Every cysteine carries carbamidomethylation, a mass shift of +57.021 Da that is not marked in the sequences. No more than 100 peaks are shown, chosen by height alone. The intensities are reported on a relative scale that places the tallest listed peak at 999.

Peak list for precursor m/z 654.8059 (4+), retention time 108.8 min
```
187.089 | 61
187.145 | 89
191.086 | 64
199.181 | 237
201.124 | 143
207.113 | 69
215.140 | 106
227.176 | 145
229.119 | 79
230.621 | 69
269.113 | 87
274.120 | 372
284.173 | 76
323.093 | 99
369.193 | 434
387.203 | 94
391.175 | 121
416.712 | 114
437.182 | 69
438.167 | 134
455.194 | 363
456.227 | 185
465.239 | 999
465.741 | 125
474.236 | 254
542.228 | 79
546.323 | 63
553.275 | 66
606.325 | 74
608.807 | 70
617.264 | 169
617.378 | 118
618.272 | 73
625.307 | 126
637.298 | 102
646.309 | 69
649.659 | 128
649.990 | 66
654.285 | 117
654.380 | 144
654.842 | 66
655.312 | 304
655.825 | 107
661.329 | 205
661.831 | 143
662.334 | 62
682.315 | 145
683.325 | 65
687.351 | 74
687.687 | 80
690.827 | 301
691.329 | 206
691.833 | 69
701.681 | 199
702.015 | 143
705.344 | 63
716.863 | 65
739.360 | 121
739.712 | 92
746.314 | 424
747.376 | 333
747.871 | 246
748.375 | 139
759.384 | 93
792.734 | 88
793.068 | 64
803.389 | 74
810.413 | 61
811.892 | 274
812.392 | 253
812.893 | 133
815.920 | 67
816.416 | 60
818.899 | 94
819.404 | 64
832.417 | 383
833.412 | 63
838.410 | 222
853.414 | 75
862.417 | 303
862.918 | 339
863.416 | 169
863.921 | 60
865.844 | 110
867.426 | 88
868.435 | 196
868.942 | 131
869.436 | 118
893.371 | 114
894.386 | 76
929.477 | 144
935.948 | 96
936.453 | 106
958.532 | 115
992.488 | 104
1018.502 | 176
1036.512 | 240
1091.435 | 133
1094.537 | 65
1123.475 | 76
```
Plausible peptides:
* RM(ox)SPEEFTEIMNQREQFYHK, 0.99
PTMs: oxidation on M2
Monoisotopic mass: 2615.1897 Da
Cleavages seen: 9 of 19
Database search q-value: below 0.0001
Species: Mus musculus
Order not shown by the fragments: R1-S3, P4-E5, N12-Y18, H19-K20
Explained peaks: 284.173 (y2); 625.307 (y9++); 690.827 (y10++); 747.376 (y11++); 811.892 (y12++); 862.417 (y13++); 935.948 (y14++); 391.175 (b3); 617.264 (b5); 746.314 (b6); 893.371 (b7); 1123.475 (b9); 705.344 (y5-NH3); 682.315 (y10-NH3++); 803.389 (y12-NH3++); 853.414 (y13-H2O++); 187.089 (b3-H2O++); 553.275 (b5-CH4SO); 618.272 (b5 isotope); 691.329 (y10++ isotope); 691.833 (y10++ 2nd isotope); 747.871 (y11++ isotope); 748.375 (y11++ 2nd isotope); 812.392 (y12++ isotope); 812.893 (y12++ 2nd isotope); 862.918 (y13++ isotope); 863.416 (y13++ 2nd isotope); 863.921 (y13++ 3rd isotope); 936.453 (y14++ isotope)

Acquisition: This one is from Mus musculus. Sample conditions: material: primary hepatocytes; genotype: liver-specific Cluh knockout. Peptides were produced with trypsin as the protease. Which instrument and fragmentation? Q Exactive and HCD.